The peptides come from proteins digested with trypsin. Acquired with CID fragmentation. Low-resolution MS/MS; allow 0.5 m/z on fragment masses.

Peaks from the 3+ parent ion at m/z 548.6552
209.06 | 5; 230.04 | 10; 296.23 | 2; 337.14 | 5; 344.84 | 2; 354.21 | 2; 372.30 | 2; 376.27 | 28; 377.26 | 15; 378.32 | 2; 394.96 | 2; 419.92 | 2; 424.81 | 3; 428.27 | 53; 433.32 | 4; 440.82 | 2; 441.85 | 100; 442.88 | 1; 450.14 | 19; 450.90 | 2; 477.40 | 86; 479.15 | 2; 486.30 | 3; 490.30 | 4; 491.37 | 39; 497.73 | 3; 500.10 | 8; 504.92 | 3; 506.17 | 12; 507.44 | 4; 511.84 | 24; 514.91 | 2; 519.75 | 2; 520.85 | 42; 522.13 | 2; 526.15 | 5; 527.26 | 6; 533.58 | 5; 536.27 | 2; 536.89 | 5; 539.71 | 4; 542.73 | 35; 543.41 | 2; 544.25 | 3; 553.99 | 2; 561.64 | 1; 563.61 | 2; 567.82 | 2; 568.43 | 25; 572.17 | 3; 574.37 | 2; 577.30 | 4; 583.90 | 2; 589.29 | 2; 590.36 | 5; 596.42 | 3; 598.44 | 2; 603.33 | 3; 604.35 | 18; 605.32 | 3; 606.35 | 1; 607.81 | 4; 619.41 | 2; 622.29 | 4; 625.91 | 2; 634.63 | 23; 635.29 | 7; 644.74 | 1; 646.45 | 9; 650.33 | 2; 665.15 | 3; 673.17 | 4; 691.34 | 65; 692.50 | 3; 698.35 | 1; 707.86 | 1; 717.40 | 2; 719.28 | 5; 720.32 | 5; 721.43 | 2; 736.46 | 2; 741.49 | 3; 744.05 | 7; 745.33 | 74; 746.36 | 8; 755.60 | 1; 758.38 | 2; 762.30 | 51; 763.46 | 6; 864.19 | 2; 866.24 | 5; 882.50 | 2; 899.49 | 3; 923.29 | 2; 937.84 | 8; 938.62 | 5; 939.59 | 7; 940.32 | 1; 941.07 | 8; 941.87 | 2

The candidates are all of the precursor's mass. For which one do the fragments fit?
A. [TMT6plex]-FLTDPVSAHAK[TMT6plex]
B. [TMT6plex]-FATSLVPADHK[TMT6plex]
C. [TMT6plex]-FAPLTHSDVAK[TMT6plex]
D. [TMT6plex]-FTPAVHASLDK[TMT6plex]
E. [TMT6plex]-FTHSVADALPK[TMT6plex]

D fits best. For the b and y ions, the match counts are 7 for A, 5 for B, 5 for C, 18 for D and 5 for E.

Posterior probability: 0.99
Peak annotations:
376.27: y1
441.85: b6++
450.14: y6++ or a2
477.40: b7++
491.37: y2
511.84: b8-H2O++
520.85: b8++
542.73: prec-H2O+++
568.43: b9-H2O++
604.35: y3
605.32: y3 M+1
634.63: y10++ or b10++
646.45: b4
691.34: y4
692.50: y4 M+1
745.33: b5
746.36: b5 M+1
762.30: y5
763.46: y5 M+1
882.50: b6
899.49: y6